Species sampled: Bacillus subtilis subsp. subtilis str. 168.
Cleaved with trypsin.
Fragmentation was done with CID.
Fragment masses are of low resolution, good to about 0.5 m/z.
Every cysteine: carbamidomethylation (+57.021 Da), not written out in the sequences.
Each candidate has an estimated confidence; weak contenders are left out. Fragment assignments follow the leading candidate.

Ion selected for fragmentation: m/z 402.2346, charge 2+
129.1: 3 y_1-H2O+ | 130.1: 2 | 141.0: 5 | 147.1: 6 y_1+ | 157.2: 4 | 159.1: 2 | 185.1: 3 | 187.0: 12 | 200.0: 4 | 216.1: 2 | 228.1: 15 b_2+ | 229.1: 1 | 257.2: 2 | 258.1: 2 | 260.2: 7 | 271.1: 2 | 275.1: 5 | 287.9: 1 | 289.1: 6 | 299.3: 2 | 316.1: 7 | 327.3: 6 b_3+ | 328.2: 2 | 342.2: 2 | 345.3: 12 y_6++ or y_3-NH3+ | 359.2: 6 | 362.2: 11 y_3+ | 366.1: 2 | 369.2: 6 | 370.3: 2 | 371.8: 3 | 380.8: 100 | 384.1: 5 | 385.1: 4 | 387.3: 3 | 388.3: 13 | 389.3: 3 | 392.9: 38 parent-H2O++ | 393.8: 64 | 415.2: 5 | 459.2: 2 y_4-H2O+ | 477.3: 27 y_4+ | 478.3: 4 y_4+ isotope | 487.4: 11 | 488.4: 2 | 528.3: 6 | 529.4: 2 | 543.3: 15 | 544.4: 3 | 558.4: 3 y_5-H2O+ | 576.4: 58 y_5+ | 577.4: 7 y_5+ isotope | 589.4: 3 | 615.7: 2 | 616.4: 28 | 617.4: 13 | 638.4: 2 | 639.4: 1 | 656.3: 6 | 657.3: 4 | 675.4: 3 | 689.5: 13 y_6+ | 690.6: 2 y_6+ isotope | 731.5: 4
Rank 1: (carb)-AIVDSKK [85%]
Modified residues: carbamylation on the N-terminus | Elemental formula: C34H62N10O12 | Cleavages seen: 5 of 6 | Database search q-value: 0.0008